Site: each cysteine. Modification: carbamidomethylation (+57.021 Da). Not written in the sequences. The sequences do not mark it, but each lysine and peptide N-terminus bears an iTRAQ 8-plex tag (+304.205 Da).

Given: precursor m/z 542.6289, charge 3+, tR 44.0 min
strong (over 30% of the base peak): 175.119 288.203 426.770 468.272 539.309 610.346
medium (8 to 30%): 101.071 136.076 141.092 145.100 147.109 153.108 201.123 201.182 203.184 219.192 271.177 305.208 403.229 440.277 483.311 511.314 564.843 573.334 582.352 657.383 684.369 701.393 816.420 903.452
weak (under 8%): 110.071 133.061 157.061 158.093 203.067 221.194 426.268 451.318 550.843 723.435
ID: YAALSDQGLDIR (high, 99%)
Theoretical neutral mass: 1624.8727 Da | Mass error: -4.8 ppm | Share of listed intensity explained: 73% | Bond coverage: 10 of 11 | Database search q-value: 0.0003 | Protein match: Palladin (PALLD, A0A452G6Q2) | Protein positions: 1310-1321 | Species: Capra hircus | Residues whose order the peaks leave open: G8-L9
Fragment annotation: immonium Q (101.071), immonium Y (136.076), y1-17 (158.093), y1 (175.119), internal LS (201.123), internal SD (203.067), y2-17 (271.177), y2 (288.203), y3 (403.229), a1 (440.277), b1 (468.272), a2 (511.314), b2 (539.309), y5 (573.334), a3 (582.352), b3 (610.346), y6-17 (684.369), y6 (701.393), b4 (723.435), y7 (816.420), y8 (903.452)

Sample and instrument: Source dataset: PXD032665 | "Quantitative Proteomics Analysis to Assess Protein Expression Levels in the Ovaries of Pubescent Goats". Species of origin: Capra hircus. Sample details: strain: Anhui white goat; material: ovary; itraq mix: prepubertal and pubertal ovaries. The protease used was trypsin. Source instrument: Q Exactive HF.